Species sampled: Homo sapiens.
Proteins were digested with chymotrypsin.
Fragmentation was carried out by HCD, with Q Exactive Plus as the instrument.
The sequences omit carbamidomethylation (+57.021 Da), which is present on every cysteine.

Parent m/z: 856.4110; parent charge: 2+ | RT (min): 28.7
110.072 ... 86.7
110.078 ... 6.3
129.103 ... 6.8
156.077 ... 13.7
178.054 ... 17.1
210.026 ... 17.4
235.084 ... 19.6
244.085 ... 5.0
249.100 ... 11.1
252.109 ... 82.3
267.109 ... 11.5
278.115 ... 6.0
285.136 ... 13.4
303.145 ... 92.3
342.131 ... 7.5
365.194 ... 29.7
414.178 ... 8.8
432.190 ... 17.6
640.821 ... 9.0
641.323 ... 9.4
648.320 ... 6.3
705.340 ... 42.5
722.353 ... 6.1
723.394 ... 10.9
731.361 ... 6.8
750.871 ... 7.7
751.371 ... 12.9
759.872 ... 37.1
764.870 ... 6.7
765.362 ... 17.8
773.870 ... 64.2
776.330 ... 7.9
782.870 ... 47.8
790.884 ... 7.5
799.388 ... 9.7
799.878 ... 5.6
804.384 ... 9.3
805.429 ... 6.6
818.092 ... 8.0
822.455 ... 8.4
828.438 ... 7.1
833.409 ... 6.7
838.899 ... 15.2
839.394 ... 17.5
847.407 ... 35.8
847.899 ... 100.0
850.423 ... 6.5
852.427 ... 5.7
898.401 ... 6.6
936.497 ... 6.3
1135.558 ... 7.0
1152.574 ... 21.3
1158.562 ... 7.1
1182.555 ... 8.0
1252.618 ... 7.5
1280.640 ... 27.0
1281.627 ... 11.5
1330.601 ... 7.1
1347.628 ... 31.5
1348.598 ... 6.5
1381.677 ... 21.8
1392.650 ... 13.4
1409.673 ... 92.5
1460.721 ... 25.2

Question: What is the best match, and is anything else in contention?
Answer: NHITTRVNSEQEHF - very strong, 99%

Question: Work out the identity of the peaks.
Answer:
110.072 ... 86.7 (imm. H)
110.078 ... 6.3 (unassigned)
129.103 ... 6.8 (unassigned)
156.077 ... 13.7 (unassigned)
178.054 ... 17.1 (unassigned)
210.026 ... 17.4 (unassigned)
235.084 ... 19.6 (b2-NH3)
244.085 ... 5.0 (unassigned)
249.100 ... 11.1 (internal EH-H2O)
252.109 ... 82.3 (b2)
267.109 ... 11.5 (internal EH)
278.115 ... 6.0 (unassigned)
285.136 ... 13.4 (y2-H2O)
303.145 ... 92.3 (y2)
342.131 ... 7.5 (unassigned)
365.194 ... 29.7 (b3)
414.178 ... 8.8 (y3-H2O)
432.190 ... 17.6 (y3)
640.821 ... 9.0 (b11++)
641.323 ... 9.4 (b11++ iso1)
648.320 ... 6.3 (unassigned)
705.340 ... 42.5 (b12++)
722.353 ... 6.1 (y12-NH3++)
723.394 ... 10.9 (b6)
731.361 ... 6.8 (unassigned)
750.871 ... 7.7 (unassigned)
751.371 ... 12.9 (unassigned)
759.872 ... 37.1 (unassigned)
764.870 ... 6.7 (b13-H2O++)
765.362 ... 17.8 (b13-NH3++)
773.870 ... 64.2 (b13++)
776.330 ... 7.9 (y6)
782.870 ... 47.8 (unassigned)
790.884 ... 7.5 (y13-NH3++)
799.388 ... 9.7 (y13++)
799.878 ... 5.6 (unassigned)
804.384 ... 9.3 (unassigned)
805.429 ... 6.6 (b7-NH3)
818.092 ... 8.0 (unassigned)
822.455 ... 8.4 (b7)
828.438 ... 7.1 (unassigned)
833.409 ... 6.7 (unassigned)
838.899 ... 15.2 (unassigned)
839.394 ... 17.5 (unassigned)
847.407 ... 35.8 (p-H2O++)
847.899 ... 100.0 (p-NH3++)
850.423 ... 6.5 (unassigned)
852.427 ... 5.7 (unassigned)
898.401 ... 6.6 (unassigned)
936.497 ... 6.3 (b8)
1135.558 ... 7.0 (b10-NH3)
1152.574 ... 21.3 (b10)
1158.562 ... 7.1 (unassigned)
1182.555 ... 8.0 (unassigned)
1252.618 ... 7.5 (unassigned)
1280.640 ... 27.0 (b11)
1281.627 ... 11.5 (unassigned)
1330.601 ... 7.1 (y11-NH3)
1347.628 ... 31.5 (y11)
1348.598 ... 6.5 (unassigned)
1381.677 ... 21.8 (a12)
1392.650 ... 13.4 (b12-NH3)
1409.673 ... 92.5 (b12)
1460.721 ... 25.2 (y12)

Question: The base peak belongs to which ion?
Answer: m/z: 847.899 | Ion: p-NH3++ | Description: the whole peptide after loss of ammonia

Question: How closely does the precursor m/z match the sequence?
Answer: Since the calculated m/z is 856.4110, the error works out to 0.0 ppm.

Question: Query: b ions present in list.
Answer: b2, b3, b6, b7, b8, b10, b11, b12 and b13.

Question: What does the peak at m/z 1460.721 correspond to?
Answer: The peak at m/z 1460.721 comes from y12, that is, the last 12 residues (ITTRVNSEQEHF), charge 1+.